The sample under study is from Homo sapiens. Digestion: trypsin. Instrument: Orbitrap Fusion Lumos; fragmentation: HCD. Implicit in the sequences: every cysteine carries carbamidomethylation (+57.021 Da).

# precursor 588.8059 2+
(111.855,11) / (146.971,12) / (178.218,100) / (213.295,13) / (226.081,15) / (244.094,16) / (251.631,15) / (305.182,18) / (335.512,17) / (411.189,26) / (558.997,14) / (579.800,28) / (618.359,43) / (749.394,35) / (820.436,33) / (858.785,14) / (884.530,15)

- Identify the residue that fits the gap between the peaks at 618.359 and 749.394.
  It works out to 131.035, which fits methionine (M) (residue mass 131.040).

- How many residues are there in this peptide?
  10 residues.

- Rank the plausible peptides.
  QDIAMAK(gg)SAK
Chance of being right: 95%
Close rivals: none close

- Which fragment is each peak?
  305.182 y3; 618.359 y5; 749.394 y6; 820.436 y7; 244.094 b2; 226.081 b2-H2O; 411.189 b4-NH3; 579.800 prec-H2O++